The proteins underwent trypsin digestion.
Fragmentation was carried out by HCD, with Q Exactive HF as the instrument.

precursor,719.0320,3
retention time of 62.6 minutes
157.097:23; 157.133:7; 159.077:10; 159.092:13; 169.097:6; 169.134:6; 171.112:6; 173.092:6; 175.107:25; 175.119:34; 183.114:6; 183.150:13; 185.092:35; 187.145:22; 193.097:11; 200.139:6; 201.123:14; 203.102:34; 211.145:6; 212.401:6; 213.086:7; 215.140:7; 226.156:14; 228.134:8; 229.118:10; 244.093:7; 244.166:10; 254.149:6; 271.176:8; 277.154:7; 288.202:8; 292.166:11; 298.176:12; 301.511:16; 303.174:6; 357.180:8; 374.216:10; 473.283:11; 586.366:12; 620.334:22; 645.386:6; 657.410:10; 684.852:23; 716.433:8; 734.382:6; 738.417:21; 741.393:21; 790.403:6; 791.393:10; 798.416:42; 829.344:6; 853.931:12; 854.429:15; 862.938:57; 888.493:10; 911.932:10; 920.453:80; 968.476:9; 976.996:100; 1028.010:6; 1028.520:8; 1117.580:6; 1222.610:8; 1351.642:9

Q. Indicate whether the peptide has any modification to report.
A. No modifications to list.

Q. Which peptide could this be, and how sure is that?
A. {"TTLDENLEMVRDTVSYLR": "99%"}

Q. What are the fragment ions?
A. a2 = 175.107; y1 = 175.119; TV-H2O internal = 183.114; b2-H2O = 185.092; TL-CO internal = 187.145; NL-CO internal = 200.139; TV internal = 201.123; b2 = 203.102; TL internal = 215.140; NL internal = 228.134; LD internal = 229.118; EN internal = 244.093; y2-NH3 = 271.176; YL internal = 277.154; y2 = 288.202; b3-H2O = 298.176; ENL internal = 357.180; y10 2+ = 620.334; y11 2+ = 684.852; y6 = 738.417; y12 2+ = 741.393; y13 2+ = 798.416; y14-H2O 2+ = 853.931; y14-NH3 2+ = 854.429; y14 2+ = 862.938; y15-NH3 2+ = 911.932; y15 2+ = 920.453; y16-NH3 2+ = 968.476; y16 2+ = 976.996

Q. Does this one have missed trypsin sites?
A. 1 skipped, after R11.

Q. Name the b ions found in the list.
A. b2.

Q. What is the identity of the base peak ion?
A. The peak at m/z 976.996 is assigned to y16 2+, which represents the last 16 residues (LDENLEMVRDTVSYLR), charge 2+.

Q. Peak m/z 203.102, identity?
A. m/z: 203.102 | Ion: b2 | Description: the first 2 residues (TT), charge 1+